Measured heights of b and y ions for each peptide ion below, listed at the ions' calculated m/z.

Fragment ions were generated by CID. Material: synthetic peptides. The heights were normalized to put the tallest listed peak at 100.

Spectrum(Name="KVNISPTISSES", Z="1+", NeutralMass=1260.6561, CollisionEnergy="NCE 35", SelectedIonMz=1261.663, msms=[
    (409.157,1,"y4"),
    (455.298,6,"b4"),
    (522.241,4,"y5"),
    (542.330,19,"b5"),
    (623.288,2,"y6"),
    (639.382,4,"b6"),
    (720.341,56,"y7"),
    (740.430,13,"b7"),
    (807.373,32,"y8"),
    (853.514,81,"b8"),
    (920.457,4,"y9"),
    (940.546,29,"b9"),
    (1027.578,19,"b10"),
    (1034.500,9,"y10"),
    (1133.568,5,"y11"),
    (1156.621,100,"b11")
])

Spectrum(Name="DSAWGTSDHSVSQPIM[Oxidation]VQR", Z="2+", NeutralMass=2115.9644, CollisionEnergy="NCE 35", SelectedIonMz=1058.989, msms=[
    (303.178,3,"y2"),
    (402.246,9,"y3"),
    (460.183,5,"b4"),
    (479.188,1,"b9 2+"),
    (517.204,6,"b5"),
    (537.292,2,"y9 2+"),
    (549.281,11,"y4"),
    (572.239,3,"b11 2+"),
    (618.252,8,"b6"),
    (649.338,8,"y11 2+"),
    (662.365,5,"y5"),
    (679.784,4,"b13 2+"),
    (705.284,4,"b7"),
    (706.851,5,"y12 2+"),
    (728.310,2,"b14 2+"),
    (750.367,2,"y13 2+"),
    (759.418,100,"y6"),
    (784.852,6,"b15 2+"),
    (800.891,4,"y14 2+"),
    (820.311,17,"b8"),
    (829.402,31,"y15 2+"),
    (858.370,6,"b16 2+"),
    (887.477,49,"y7"),
    (922.441,36,"y16 2+"),
    (957.370,33,"b9"),
    (974.509,62,"y8"),
    (1001.476,48,"y18 2+"),
    (1044.402,10,"b10"),
    (1073.577,12,"y9"),
    (1143.470,32,"b11"),
    (1160.609,36,"y10"),
    (1230.502,9,"b12"),
    (1297.668,40,"y11"),
    (1358.561,47,"b13"),
    (1412.695,12,"y12"),
    (1455.614,2,"b14"),
    (1499.727,12,"y13"),
    (1568.698,13,"b15"),
    (1600.775,2,"y14"),
    (1657.796,9,"y15"),
    (1715.733,9,"b16"),
    (1814.801,2,"b17"),
    (1942.860,6,"b18")
])

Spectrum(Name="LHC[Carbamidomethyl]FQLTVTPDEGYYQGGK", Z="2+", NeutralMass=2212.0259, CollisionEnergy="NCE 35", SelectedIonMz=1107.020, msms=[
    (389.214,2,"y4"),
    (411.181,5,"b3"),
    (508.720,1,"y9 2+"),
    (552.278,7,"y5"),
    (557.246,1,"y10 2+"),
    (558.249,3,"b4"),
    (599.308,1,"b10 2+"),
    (657.304,1,"y12 2+"),
    (686.308,11,"b5"),
    (715.341,3,"y6"),
    (721.343,1,"b12 2+"),
    (764.370,1,"y14 2+"),
    (772.362,13,"y7"),
    (799.392,25,"b6"),
    (828.399,1,"y15 2+"),
    (831.385,1,"b14 2+"),
    (900.440,12,"b7"),
    (901.405,31,"y8"),
    (912.917,1,"b15 2+"),
    (976.946,1,"b16 2+"),
    (999.508,55,"b8"),
    (1005.457,1,"b17 2+"),
    (1016.432,7,"y9"),
    (1033.967,1,"b18 2+"),
    (1050.478,8,"y18 2+"),
    (1100.556,1,"b9"),
    (1113.485,20,"y10"),
    (1197.609,5,"b10"),
    (1214.532,100,"y11"),
    (1312.635,8,"b11"),
    (1313.601,27,"y12"),
    (1414.649,34,"y13"),
    (1441.678,4,"b12"),
    (1498.699,1,"b13"),
    (1527.733,14,"y14"),
    (1655.791,4,"y15"),
    (1661.763,3,"b14"),
    (1802.859,5,"y16"),
    (1824.826,3,"b15"),
    (1952.885,3,"b16"),
    (1962.890,7,"y17")
])